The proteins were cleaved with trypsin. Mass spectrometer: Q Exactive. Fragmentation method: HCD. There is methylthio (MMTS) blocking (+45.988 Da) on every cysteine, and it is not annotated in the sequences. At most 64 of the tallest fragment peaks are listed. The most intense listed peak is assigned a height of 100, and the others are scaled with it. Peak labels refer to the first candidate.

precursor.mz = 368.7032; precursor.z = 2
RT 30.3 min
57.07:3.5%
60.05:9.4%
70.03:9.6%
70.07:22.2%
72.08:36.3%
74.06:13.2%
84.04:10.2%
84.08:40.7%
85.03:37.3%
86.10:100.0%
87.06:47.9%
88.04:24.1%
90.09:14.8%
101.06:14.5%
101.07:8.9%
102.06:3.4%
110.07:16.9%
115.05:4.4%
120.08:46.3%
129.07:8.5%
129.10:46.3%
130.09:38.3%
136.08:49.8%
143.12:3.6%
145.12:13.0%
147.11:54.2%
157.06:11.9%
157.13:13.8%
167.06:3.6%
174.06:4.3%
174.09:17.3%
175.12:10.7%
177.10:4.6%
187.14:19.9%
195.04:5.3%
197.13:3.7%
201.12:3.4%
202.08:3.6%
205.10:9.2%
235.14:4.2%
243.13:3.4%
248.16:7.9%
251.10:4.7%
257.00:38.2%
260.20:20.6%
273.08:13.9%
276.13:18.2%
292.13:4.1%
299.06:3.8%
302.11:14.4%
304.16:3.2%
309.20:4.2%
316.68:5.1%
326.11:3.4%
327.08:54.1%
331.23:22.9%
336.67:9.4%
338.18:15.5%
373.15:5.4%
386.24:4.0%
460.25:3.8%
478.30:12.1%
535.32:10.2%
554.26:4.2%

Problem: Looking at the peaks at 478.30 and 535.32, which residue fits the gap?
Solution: The distance between the peaks is 57.02, which fits the residue mass of glycine (G), 57.02.

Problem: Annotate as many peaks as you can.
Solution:
y1 147.11
y2 260.20
y3 331.23
y4 478.30
y5 535.32
b2 202.08
y1-H2O 129.10
y1-NH3 130.09
a1 87.06
a2 174.09
int. GFA 276.13
int. SGF 292.13
imm S 60.05
imm K-NH3 84.08
imm L/I 86.10
imm F 120.08

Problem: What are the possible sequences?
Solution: NSGFALK
P(correct): 0.98